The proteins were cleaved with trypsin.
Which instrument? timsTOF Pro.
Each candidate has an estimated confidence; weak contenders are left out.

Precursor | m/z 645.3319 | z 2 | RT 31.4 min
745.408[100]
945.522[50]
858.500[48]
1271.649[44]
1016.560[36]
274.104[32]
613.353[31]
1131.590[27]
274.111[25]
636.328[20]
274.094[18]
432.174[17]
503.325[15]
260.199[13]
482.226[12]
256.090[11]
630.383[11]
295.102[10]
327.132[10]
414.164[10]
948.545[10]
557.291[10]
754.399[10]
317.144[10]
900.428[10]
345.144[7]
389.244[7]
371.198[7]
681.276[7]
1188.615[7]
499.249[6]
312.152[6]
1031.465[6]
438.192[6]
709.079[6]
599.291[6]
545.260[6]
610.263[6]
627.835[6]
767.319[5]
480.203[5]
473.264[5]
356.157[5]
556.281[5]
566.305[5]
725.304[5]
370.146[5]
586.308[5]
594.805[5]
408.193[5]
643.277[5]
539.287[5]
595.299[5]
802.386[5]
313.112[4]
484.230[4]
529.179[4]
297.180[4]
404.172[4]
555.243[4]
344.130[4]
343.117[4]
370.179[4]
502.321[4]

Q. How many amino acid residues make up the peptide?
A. The peptide has 12 residues.

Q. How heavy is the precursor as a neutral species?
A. 1288.649 Da, from (m/z − 1.00728) × 2.

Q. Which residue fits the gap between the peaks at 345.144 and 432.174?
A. A residue mass of 87.032, that of serine (S), matches the observed gap of 87.030.

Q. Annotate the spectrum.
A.
y2 260.199
y3 389.244
y4 502.321
y5 630.383
y6 745.408
y7 858.500
y8 945.522
y8(2+) 473.264
y9 1016.560
y10 1131.590
y10(2+) 566.305
y11 1188.615
y11(2+) 594.805
b3 274.104
b4 345.144
b5 432.174
b6 545.260
y5-NH3 613.353
y10-H2O(2+) 557.291
b3-H2O 256.090
b4-H2O 327.132
b5-H2O 414.164
a4 317.144
precursor-H2O(2+) 636.328

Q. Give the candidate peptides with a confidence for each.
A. TGDASLDQLEIK (prob. 0.99)